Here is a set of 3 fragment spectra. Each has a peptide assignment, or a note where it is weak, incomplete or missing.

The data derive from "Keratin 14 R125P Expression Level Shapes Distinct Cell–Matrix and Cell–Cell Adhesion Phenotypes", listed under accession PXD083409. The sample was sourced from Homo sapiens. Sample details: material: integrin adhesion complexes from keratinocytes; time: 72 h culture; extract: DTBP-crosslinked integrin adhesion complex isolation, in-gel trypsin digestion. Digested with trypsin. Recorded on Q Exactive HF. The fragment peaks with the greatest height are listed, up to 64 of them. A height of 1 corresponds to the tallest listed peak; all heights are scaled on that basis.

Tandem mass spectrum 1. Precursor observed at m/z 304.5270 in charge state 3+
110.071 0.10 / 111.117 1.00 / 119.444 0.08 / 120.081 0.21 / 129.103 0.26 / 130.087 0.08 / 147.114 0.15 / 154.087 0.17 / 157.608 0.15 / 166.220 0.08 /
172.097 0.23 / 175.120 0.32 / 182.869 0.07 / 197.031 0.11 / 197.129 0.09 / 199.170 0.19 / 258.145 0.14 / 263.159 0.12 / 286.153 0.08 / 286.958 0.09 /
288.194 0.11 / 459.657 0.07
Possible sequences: unassigned

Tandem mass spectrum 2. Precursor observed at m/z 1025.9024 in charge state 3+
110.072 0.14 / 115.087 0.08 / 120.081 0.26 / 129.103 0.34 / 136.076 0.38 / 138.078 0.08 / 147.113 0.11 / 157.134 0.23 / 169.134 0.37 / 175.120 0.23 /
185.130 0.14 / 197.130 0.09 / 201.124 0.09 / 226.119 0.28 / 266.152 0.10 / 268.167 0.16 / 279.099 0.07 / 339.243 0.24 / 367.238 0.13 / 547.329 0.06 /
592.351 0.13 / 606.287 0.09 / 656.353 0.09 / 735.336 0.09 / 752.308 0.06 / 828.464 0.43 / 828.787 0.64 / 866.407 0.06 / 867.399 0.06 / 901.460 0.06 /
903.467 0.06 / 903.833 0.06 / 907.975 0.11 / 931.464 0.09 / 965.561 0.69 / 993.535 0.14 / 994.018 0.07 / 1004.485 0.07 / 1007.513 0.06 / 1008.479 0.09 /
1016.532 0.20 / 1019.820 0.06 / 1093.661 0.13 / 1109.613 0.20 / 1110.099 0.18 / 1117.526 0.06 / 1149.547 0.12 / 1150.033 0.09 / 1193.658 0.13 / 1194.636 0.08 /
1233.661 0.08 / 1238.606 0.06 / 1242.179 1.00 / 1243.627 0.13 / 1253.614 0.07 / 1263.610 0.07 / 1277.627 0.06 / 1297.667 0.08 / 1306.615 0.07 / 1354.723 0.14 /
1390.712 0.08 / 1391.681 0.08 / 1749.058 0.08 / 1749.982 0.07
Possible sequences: unknown

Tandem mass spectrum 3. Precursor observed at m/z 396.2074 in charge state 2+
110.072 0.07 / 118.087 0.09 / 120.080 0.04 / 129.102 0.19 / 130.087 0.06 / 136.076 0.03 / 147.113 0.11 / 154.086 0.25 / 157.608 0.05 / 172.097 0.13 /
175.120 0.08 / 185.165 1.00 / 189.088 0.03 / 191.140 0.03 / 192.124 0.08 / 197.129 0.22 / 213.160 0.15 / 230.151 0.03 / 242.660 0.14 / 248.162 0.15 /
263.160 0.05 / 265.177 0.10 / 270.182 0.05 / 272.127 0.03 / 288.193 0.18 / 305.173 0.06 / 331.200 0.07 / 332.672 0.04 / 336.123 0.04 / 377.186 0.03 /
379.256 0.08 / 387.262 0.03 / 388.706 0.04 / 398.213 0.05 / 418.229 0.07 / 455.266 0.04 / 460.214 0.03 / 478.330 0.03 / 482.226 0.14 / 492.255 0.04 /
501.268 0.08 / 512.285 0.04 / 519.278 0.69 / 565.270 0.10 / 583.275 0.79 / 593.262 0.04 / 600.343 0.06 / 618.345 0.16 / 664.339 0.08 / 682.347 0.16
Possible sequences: no confident match